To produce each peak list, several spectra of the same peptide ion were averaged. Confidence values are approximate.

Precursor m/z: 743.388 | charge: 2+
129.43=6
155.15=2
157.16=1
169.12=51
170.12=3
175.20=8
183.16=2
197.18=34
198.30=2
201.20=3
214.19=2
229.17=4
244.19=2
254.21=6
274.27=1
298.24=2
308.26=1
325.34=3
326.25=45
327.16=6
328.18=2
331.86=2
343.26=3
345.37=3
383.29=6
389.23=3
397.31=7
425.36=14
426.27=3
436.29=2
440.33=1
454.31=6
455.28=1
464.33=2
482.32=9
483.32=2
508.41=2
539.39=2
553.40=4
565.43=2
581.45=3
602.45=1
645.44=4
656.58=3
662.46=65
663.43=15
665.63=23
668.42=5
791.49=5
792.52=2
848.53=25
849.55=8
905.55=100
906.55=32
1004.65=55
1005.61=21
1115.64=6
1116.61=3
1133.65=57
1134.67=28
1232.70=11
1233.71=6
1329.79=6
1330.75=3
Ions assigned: 175.20: y1; 274.27: y2; 345.37: y3; 508.41: y4; 565.43: y5; 662.46: y6; 791.49: y7; 848.53: y8; 905.55: y9; 1004.65: y10; 1133.65: y11; 1232.70: y12; 1329.79: y13; 665.63: y13++; 254.21: b3; 482.32: b5; 581.45: b6; 645.44: y6-NH3; 1115.64: y11-H2O; 464.33: b5-H2O; 325.34: a4; 454.31: a5; 553.40: a6; 483.32: b5 M+1; 663.43: y6 M+1; 792.52: y7 M+1; 849.55: y8 M+1; 906.55: y9 M+1; 1005.61: y10 M+1; 1134.67: y11 M+1; 1233.71: y12 M+1; 1330.75: y13 M+1
Candidate: GVPVEVGGEPGYAVR [confident, 99%]
Calculated monoisotopic mass: 1484.7623 Da
Intensity explained: 70%
Bond coverage: 13 of 14
Order not fixed by the main ion series: G1-V2

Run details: The sample was taken from Zea mays. Fragmentation method: HCD. Fragment m/z values are accurate only to about 0.5.